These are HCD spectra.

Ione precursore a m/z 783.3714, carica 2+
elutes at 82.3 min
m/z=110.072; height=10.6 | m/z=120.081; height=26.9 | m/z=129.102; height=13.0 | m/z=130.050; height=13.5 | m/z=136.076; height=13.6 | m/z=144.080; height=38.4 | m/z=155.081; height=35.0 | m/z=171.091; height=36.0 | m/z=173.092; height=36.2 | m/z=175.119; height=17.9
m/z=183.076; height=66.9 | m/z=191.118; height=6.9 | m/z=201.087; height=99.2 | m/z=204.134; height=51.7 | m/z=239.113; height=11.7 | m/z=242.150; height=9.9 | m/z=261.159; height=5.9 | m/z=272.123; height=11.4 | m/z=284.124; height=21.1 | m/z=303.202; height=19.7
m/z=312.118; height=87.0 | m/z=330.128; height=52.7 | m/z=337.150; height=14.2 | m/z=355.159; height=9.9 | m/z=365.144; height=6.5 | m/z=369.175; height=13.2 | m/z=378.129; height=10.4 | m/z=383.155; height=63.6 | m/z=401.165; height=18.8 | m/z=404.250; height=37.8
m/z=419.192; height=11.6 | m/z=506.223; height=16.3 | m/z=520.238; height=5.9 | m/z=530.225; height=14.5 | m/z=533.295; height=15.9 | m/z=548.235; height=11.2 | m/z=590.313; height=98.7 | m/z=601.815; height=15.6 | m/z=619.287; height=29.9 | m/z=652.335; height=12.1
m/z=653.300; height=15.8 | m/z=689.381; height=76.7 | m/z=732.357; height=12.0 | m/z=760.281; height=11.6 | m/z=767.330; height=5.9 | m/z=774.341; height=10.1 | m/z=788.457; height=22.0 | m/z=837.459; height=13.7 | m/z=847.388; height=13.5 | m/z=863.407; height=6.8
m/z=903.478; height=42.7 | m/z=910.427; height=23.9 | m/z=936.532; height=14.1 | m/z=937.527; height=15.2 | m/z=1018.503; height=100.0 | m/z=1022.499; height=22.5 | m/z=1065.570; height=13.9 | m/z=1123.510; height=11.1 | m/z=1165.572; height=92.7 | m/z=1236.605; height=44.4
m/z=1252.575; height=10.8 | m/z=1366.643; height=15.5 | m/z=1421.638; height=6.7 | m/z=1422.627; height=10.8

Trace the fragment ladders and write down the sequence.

The precursor m/z of 783.3714 at charge 2+ translates to a neutral mass of 1564.728 Da.

The y ladder begins at 19.018 (water plus a proton) and is read from the C-terminus:
y2 204.134: +185.116 = a mass that would fit G + K
y3 303.202: +99.068 = V
y4 404.250: +101.048 = T
y5 533.295: +129.045 = E
y6 590.313: +57.018 = G
y7 689.381: +99.068 = V
y9 903.478: +214.097 = a mass that would fit D + V
y10 1018.503: +115.025 = D
y11 1165.572: +147.069 = F
y12 1236.605: +71.033 = A
Delta mass, final y ion to intact peptide (MH+): 329.13 = a gap of unknown composition

b ladder as read from the N-terminus, with a proton (1.007) as the base:
b2 201.087: +200.080 = a mass that would fit A + E
b3 330.128: +129.041 = E
b4 401.165: +71.037 = A
b5 548.235: +147.070 = F

Reading, N- to C-terminus: <200.080>EAFD<214.097>VGETV<185.116> (unresolved stretches are given as masses).

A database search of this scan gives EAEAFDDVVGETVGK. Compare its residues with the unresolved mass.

200.080 = EA (calculated 200.080)
214.097 = DV (calculated 214.095)
185.116 = GK (calculated 185.116)
The whole peptide comes to 1564.726 Da, against 1564.728 measured.

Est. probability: 0.99
Marked peaks:
- 120.081: immonium F
- 129.102: y1-18
- 173.092: a2
- 183.076: b2-18
- 201.087: b2
- 204.134: y2
- 272.123: internal AEA
- 303.202: y3
- 312.118: b3-18
- 330.128: b3
- 378.129: internal FDD
- 383.155: b4-18
- 401.165: b4
- 404.250: y4
- 419.192: internal AEAF
- 520.238: a5
- 530.225: b5-18
- 533.295: y5
- 548.235: b5
- 590.313: y6
- 689.381: y7
- 760.281: b7-18
- 903.478: y9
- 1018.503: y10
- 1165.572: y11
- 1236.605: y12